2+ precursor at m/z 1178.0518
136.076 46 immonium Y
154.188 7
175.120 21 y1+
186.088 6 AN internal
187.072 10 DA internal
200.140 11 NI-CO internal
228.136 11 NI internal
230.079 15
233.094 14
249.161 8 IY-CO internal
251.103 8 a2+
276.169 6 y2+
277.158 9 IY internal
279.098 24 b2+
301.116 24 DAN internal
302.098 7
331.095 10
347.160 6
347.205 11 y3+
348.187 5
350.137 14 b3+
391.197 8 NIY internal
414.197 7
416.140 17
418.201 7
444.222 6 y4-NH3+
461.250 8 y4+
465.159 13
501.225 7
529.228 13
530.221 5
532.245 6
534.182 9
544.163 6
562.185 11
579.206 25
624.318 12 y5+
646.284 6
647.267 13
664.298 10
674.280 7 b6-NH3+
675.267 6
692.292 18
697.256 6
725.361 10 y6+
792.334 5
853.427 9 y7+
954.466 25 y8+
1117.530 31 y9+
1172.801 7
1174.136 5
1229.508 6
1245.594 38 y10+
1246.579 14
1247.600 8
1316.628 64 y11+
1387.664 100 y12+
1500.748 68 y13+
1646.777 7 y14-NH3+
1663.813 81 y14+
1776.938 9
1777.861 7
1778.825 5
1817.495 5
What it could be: {"YDANNIYLAAQYTQTYNATR isolated at M+1": "90%"}
PTMs: none; Formula: C104H152N28O35; Share of listed intensity explained: 68%; Backbone bonds with an ion: 16 of 19; Precursor neutral mass: 2354.089 Da (M+1 peak); Residues whose order the peaks leave open: Y1-D2, N4-I6

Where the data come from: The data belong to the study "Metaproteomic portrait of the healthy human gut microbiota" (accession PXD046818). Recorded for this sample: organism: human gut metagenome; material: feces; clinical group: healthy. The peptides result from digestion with trypsin. For these measurements the instrument was orbitrap and fragmentation was done by HCD.